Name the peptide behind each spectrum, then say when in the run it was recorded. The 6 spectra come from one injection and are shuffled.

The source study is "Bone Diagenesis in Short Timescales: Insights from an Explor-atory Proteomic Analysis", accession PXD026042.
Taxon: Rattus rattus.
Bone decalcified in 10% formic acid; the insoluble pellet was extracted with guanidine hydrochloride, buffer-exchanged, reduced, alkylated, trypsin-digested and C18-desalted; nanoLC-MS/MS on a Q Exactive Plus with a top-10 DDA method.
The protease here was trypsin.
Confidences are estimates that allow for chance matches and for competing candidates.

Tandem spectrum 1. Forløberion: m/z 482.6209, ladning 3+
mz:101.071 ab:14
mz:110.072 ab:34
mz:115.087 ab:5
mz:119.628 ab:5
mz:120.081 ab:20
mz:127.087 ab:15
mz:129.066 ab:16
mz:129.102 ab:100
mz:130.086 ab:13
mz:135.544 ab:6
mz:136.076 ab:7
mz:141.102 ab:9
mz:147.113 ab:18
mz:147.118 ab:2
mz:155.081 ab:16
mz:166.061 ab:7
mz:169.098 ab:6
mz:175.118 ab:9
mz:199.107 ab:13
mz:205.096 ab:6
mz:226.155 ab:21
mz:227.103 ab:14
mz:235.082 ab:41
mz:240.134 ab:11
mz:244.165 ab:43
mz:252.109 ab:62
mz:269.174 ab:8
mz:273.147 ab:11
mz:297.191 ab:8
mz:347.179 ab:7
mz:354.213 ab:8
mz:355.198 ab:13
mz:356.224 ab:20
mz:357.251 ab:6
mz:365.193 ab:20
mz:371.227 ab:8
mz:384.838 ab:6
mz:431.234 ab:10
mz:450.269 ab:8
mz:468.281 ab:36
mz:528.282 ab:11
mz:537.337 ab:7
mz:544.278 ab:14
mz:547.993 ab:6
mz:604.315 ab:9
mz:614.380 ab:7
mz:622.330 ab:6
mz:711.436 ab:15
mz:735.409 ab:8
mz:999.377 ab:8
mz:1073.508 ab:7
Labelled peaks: {"immonium H": 110.072, "y1-H2O": 129.102, "y1-NH3": 130.086, "y1": 147.113, "internal PE-CO": 199.107, "y2-H2O": 226.155, "internal PE": 227.103, "b2-NH3": 235.082, "y2": 244.165, "b2": 252.109, "b3-H2O": 347.179, "internal PEK": 355.198, "y6^2": 356.224, "y3": 357.251, "b3": 365.193, "internal LKE": 371.227, "y8-H2O^2": 468.281, "b5-H2O": 604.315, "y5": 614.380, "b5": 622.330, "y6": 711.436, "b6": 735.409}
Peptide call: NHLKELPEKLPK (0.99)
RT (min): 21.7

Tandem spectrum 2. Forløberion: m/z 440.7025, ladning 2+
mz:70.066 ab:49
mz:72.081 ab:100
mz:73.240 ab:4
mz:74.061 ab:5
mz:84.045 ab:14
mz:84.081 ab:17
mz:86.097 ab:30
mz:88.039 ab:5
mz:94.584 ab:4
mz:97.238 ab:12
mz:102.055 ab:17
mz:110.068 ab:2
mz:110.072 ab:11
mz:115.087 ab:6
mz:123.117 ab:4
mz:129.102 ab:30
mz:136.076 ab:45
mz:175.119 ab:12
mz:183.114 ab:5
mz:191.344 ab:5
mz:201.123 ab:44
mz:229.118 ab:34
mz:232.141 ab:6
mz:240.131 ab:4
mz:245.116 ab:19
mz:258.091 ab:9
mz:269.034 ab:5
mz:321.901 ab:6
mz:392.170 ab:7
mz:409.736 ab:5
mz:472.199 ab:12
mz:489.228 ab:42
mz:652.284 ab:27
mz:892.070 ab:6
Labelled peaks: {"immonium P": 70.066, "immonium V": 72.081, "immonium E-H2O": 84.045, "immonium E": 102.055, "immonium Y": 136.076, "y1": 175.119, "a2": 201.123, "b2": 229.118, "y2": 232.141, "y4^2": 245.116, "internal PC(cam)": 258.091, "y3": 392.170, "y4-NH3": 472.199, "y5": 652.284}
Peptide call: VEYPC(cam)GR (0.99)
RT (min): 16.6

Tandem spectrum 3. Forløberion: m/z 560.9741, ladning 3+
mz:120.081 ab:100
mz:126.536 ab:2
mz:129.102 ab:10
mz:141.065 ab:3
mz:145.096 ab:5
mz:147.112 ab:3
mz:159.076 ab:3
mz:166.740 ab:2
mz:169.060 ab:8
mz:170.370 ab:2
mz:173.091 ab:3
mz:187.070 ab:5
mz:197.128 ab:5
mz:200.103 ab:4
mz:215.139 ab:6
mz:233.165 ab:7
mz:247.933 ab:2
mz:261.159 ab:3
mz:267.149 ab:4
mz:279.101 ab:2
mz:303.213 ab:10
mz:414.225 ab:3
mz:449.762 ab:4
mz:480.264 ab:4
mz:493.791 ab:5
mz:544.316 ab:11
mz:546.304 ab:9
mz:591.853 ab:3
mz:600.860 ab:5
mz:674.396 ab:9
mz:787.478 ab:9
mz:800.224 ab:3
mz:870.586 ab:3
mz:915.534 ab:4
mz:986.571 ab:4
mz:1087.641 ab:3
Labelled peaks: {"immonium F": 120.081, "y1-H2O": 129.102, "internal TA-CO": 145.096, "y1": 147.112, "a2": 159.076, "b2-H2O": 169.060, "internal TA": 173.091, "b2": 187.070, "internal LT-H2O": 197.128, "internal AQ": 200.103, "internal LT": 215.139, "internal FL-CO": 233.165, "internal FL": 261.159, "y2": 303.213, "y7-NH3^2": 449.762, "y8^2": 493.791, "y9^2": 544.316, "y4": 546.304, "y10-H2O^2": 591.853, "y10^2": 600.860, "y5": 674.396, "y6": 787.478, "y7": 915.534, "y8": 986.571, "y9": 1087.641}
Peptide call: EGFFLTAQLKQDRK (0.99)
RT (min): 38.5

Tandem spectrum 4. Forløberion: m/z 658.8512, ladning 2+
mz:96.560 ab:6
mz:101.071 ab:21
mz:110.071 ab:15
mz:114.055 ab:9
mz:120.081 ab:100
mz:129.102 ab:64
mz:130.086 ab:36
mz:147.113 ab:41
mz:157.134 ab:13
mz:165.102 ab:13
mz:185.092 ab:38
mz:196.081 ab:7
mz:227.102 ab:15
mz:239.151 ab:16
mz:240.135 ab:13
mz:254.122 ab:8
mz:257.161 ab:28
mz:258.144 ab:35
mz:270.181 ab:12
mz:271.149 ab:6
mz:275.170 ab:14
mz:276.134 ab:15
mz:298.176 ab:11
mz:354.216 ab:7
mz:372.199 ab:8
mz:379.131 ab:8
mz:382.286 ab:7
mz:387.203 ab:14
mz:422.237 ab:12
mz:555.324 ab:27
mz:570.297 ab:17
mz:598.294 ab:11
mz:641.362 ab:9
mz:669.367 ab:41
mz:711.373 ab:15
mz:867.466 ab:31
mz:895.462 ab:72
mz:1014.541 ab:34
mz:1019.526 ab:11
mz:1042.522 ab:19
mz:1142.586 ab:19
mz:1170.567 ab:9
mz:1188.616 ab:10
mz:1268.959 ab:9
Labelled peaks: {"immonium Q": 101.071, "b1": 114.055, "immonium F": 120.081, "y1-H2O": 129.102, "y1-NH3": 130.086, "y1": 147.113, "b2": 185.092, "internal PE": 227.102, "y2-H2O": 257.161, "y2-NH3": 258.144, "a3": 270.181, "internal RN": 271.149, "y2": 275.170, "internal FQ": 276.134, "b3": 298.176, "internal TRN": 372.199, "y3": 422.237, "b5": 555.324, "b6": 669.367, "a8": 867.466, "b8": 895.462, "a9": 1014.541, "y8": 1019.526, "b9": 1042.522}
Peptide call: (ac)-AALTRNPEFQK (0.99)
RT (min): 35.8

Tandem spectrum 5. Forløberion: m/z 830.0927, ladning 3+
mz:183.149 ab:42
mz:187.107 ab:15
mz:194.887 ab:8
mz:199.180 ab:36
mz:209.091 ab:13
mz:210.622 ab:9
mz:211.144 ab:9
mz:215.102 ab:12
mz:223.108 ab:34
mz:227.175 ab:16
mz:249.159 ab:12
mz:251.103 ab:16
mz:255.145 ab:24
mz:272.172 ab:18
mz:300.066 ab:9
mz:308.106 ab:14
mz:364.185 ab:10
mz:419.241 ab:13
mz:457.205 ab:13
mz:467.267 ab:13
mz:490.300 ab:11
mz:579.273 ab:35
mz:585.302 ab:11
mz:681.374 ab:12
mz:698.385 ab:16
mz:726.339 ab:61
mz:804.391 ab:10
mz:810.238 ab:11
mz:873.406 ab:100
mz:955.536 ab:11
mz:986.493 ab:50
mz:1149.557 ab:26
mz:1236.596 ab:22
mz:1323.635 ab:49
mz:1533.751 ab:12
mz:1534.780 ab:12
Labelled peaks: {"internal PI-CO": 183.149, "a2": 187.107, "internal PI": 211.144, "b2": 215.102, "internal SY-CO": 223.108, "internal SY": 251.103, "y2-NH3": 255.145, "y2": 272.172, "internal FC(cam)": 308.106, "internal SYI": 364.185, "y3": 419.241, "b4": 457.205, "y4": 579.273, "b5": 585.302, "b6": 698.385, "y5": 726.339, "y6": 873.406, "b8": 955.536, "y7": 986.493, "y8": 1149.557, "y9": 1236.596, "y10": 1323.635, "y12": 1533.751}
Peptide call: VDQNKLKEPISSYIFFC(cam)FPR (0.99)
RT (min): 59.7

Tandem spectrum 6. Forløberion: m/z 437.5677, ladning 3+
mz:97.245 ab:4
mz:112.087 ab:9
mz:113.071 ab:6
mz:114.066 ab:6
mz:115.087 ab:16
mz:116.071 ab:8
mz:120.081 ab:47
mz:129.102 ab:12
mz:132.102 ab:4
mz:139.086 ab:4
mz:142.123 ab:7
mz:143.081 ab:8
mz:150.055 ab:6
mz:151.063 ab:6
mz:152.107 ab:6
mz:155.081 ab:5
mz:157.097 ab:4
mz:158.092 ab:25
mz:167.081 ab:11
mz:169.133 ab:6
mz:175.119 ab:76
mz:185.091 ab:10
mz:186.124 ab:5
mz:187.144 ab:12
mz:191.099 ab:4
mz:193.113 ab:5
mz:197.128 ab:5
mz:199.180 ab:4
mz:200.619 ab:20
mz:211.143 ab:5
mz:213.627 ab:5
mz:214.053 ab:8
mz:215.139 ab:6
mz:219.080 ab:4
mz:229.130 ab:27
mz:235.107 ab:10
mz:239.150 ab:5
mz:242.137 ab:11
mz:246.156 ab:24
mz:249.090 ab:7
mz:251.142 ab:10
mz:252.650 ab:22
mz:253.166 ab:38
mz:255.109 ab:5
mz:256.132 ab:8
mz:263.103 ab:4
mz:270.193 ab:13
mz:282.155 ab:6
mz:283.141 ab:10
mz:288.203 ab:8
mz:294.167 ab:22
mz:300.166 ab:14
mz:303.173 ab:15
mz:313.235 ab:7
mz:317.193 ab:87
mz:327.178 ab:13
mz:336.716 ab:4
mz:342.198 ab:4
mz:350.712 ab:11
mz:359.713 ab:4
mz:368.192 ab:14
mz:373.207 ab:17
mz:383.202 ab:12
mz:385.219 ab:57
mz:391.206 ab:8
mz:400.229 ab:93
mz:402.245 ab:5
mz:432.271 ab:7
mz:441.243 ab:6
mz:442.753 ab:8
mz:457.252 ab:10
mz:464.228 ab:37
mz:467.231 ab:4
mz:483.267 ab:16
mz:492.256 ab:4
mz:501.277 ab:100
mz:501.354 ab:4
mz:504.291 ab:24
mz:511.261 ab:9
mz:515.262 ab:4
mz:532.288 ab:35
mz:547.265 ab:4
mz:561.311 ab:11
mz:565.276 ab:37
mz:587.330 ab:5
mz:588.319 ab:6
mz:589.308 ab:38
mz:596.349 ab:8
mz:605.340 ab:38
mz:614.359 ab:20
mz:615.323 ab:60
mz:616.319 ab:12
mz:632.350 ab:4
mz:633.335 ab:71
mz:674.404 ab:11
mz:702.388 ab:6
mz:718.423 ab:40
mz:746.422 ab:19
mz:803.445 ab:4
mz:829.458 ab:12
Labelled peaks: {"immonium R-NH3": 112.087, "internal AA-CO": 115.087, "immonium F": 120.081, "internal AA": 143.081, "y1-NH3": 158.092, "y1": 175.119, "internal TL-CO": 187.144, "b3^2": 193.113, "internal TL-H2O": 197.128, "internal TL": 215.139, "internal M(ox)A": 219.080, "y2-NH3": 229.130, "internal DF-CO": 235.107, "y2": 246.156, "internal TM(ox)": 249.090, "y5-CH4SO^2": 251.142, "b2-NH3": 253.166, "internal DF": 263.103, "b2": 270.193, "y5^2": 283.141, "y3-NH3": 300.166, "y3": 317.193, "b3-NH3": 368.192, "b3": 385.219, "y4-CH4SO": 400.229, "y4": 464.228, "y5-CH4SO": 501.277, "a4": 504.291, "b4-NH3": 515.262, "b4": 532.288, "y5-H2O": 547.265, "y5": 565.276, "a5": 605.340, "y6-CH4SO": 614.359, "b5-H2O": 615.323, "b5": 633.335, "a6": 718.423, "b6": 746.422, "b7-H2O": 829.458}
Peptide call: LRDFTLTM(ox)AAR (0.99)
RT (min): 32.7